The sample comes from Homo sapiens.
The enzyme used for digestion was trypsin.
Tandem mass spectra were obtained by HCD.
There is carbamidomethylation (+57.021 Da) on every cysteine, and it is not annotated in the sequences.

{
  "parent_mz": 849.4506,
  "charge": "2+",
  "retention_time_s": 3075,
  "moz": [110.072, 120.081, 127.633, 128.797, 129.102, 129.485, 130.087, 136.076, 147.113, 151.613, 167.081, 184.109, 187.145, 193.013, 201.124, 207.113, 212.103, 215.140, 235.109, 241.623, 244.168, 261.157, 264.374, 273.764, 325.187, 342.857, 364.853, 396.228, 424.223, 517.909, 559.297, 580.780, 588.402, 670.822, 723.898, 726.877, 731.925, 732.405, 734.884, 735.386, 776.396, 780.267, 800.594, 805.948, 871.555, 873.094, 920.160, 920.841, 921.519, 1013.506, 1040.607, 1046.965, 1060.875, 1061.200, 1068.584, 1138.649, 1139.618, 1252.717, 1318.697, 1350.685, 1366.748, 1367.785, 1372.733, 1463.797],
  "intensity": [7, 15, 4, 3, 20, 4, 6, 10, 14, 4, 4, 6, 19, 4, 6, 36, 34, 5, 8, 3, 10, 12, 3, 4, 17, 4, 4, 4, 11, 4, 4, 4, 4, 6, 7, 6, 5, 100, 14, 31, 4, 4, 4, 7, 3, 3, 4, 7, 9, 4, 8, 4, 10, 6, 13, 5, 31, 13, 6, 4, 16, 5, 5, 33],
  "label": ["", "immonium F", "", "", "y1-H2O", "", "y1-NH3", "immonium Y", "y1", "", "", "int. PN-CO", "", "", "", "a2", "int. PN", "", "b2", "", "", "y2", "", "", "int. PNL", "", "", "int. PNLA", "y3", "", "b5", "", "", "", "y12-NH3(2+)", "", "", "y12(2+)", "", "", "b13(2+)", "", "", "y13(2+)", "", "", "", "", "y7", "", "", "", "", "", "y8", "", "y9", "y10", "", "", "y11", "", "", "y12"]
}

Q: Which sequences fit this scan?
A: SFPNLAFIRLN(deam)YNK (0.95)

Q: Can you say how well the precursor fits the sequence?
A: With a calculated m/z of 849.4541, the error comes to -4.1 ppm.

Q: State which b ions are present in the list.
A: b2, b5 and b13.

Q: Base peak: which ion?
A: That's y12(2+) at m/z 732.405, in other words the last 12 residues (PNLAFIRLNYNK), charge 2+.

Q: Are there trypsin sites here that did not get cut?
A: 1 found, after R9.